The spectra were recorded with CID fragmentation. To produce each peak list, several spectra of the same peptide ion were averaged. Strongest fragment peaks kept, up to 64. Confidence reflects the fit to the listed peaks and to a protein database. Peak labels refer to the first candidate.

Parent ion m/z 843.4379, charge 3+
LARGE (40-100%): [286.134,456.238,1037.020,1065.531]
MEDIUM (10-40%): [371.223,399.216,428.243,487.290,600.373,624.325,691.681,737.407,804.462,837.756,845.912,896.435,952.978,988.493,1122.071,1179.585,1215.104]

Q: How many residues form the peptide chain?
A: A total of 24 residues.

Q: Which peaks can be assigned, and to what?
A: b3+ = 286.134 | a4+ = 371.223 | b4+ = 399.216 | a5+ = 428.243 | b5+ = 456.238 | y5+ = 487.290 | y6+ = 600.373 | b7+ = 624.325 | b8+ = 737.407 | y8+ = 804.462 | p-NH3+++ = 837.756 | y15++ = 845.912 | y16++ = 896.435 | y17++ = 952.978 | y18++ = 988.493 | y19++ = 1037.020 | y20++ = 1065.531 | y21++ = 1122.071 | y22++ = 1179.585 | y23++ = 1215.104

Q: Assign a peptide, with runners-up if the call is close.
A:
* VADLGPAITLDRDEEEGFLGAALR: 99%